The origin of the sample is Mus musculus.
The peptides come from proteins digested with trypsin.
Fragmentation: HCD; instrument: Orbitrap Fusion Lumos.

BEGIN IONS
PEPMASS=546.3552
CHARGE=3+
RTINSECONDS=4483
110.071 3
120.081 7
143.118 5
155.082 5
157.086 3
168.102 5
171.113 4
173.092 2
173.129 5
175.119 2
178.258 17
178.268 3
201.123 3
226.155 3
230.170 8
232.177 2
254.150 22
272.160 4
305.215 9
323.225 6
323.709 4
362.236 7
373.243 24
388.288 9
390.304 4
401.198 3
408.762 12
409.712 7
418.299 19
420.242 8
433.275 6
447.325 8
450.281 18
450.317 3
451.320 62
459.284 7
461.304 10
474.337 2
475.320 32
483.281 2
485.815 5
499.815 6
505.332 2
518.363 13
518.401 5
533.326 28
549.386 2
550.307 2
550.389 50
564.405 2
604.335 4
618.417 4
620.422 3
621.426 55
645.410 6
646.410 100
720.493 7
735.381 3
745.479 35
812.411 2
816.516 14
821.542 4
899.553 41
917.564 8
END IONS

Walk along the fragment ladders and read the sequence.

Precursor neutral mass is 1636.044 Da (m/z 546.3552, charge state 3+).

y series from the C-terminal end, starting value H2O + H+ (19.018):
y1 451.320: +432.302 = K(+304.21)
y2 550.389: +99.069 = V
y3 621.426: +71.037 = A
y4 720.493: +99.067 = V
y5 821.542: +101.049 = T
Gap from the last y ion to MH+: 815.51 = a stretch that the mass alone does not identify

b ladder from the N-terminus, baseline proton = 1.007:
b1 420.242: +419.235 = D with the terminal +304.21
b2 533.326: +113.084 = L/I
b3 646.410: +113.084 = L/I
b4 745.479: +99.069 = V
b5 816.516: +71.037 = A
b6 917.564: +101.048 = T

It matches [+304.2071]-DLIVATVAVK[+304.2071], which is 1636.042 Da by calculation. These steps cannot tell L from I.

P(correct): 99%
Fragment ions:
* 143.118 = int. VA-CO
* 155.082 = int. AT-H2O
* 171.113 = int. VA
* 173.092 = int. AT
* 173.129 = int. TV-CO
* 201.123 = int. TV
* 254.150 = int. VAT-H2O
* 272.160 = int. VAT
* 305.215 = tag ion
* 420.242 = b(1)
* 451.320 = y(1)
* 505.332 = a(2)
* 533.326 = b(2)
* 550.389 = y(2)
* 618.417 = a(3)
* 621.426 = y(3)
* 646.410 = b(3)
* 720.493 = y(4)
* 745.479 = b(4)
* 816.516 = b(5)
* 821.542 = y(5)
* 899.553 = b(6)-H2O
* 917.564 = b(6)